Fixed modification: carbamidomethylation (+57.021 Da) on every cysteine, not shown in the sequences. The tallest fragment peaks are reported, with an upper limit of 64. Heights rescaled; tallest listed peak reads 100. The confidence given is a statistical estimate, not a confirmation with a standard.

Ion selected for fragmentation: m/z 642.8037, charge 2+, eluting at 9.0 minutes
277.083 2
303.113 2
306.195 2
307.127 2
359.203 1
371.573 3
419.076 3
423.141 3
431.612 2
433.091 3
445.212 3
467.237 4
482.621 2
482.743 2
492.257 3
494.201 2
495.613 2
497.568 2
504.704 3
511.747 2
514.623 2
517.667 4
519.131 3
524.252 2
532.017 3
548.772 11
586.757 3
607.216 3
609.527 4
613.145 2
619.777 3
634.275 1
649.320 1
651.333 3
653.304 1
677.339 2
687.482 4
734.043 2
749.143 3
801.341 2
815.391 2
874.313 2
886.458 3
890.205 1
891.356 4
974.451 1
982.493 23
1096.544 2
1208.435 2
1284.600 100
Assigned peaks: 651.33 is y6, 982.49 is y9 +PPH, 1096.54 is y10 +N, 548.77 is y10++, 303.11 is b3 +GMN, 634.28 is b6 +PPH, 801.34 is b8-H2O, 1284.60 is p
Suggested sequence: GMNPPHGQPGHR
Match confidence: 90%
Alternative assignments: none
Calculated mass: 1283.5942 Da
Precursor error: -1.0 ppm
Matched intensity: 59%
Backbone bonds with an ion: 3 of 11
Observed mass: 1283.593 Da

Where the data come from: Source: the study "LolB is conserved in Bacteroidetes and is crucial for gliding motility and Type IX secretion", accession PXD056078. Species of origin: Flavobacterium johnsoniae. Digestion protease: trypsin. Instrument for these spectra: timsTOF Pro.